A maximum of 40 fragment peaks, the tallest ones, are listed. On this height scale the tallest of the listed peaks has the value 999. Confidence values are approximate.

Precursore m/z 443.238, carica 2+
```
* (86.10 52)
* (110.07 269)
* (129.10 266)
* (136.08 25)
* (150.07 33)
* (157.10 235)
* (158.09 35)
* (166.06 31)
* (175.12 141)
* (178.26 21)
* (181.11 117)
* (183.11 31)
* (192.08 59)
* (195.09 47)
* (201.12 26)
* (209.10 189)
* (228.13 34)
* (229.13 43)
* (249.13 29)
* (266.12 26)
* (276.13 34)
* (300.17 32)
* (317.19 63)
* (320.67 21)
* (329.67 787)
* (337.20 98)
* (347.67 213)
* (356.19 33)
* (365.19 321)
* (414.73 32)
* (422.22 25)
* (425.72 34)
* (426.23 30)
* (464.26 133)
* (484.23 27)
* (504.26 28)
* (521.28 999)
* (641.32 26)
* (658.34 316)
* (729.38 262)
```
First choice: GVAHGFAAR
Chance of being right: 0.99
Formula: C39H60N14O10
Monoisotopic mass: 884.4617 Da
Share of listed intensity explained: 87%
Cleavages seen: 7 of 8
Annotation:
imm. H 110.07
a(2) 129.10
b(2) 157.10
y(1)-NH3 158.09
y(1) 175.12
int AH-CO 181.11
int HG 195.09
int AH 209.10
b(3) 228.13
y(2)-NH3 229.13
int AHG 266.12
int GFA 276.13
y(3)-NH3 300.17
y(3) 317.19
y(6) 2+ 329.67
a(4) 337.20
b(4) 365.19
y(8) 2+ 414.73
b(5) 422.22
y(4) 464.26
y(5)-NH3 504.26
y(5) 521.28
y(6)-NH3 641.32
y(6) 658.34
y(7) 729.38

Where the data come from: Experimental condition: organism: Saccharomyces cerevisiae. The digesting enzyme was trypsin. Fragmentation by HCD.